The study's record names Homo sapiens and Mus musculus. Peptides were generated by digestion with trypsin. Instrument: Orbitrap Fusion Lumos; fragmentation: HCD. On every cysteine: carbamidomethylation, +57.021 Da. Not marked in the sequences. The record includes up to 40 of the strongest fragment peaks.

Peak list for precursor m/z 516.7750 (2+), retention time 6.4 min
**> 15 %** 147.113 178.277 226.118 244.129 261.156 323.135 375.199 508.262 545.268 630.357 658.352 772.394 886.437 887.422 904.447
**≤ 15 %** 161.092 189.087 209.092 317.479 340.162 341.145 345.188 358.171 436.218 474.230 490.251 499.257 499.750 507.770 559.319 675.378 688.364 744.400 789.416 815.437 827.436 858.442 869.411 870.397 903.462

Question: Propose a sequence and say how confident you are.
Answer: STREALNNK (0.99)

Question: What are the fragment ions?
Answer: 147.11 (y1); 261.16 (y2); 375.20 (y3); 559.32 (y5); 688.36 (y6); 189.09 (b2); 345.19 (b3); 474.23 (b4); 545.27 (b5); 658.35 (b6); 772.39 (b7); 886.44 (b8); 244.13 (y2-NH3); 358.17 (y3-NH3); 827.44 (y7-NH3); 869.41 (b8-NH3); 161.09 (a2); 630.36 (a6); 744.40 (a7); 858.44 (a8); 507.77 (parent-H2O(2+)); 508.26 (parent-NH3(2+))

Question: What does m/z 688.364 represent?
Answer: m/z 688.364 is identified as y6, representing the last 6 residues (EALNNK), charge 1+.

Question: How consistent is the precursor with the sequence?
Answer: Compared with the calculated m/z (516.7753), the error amounts to -0.5 ppm.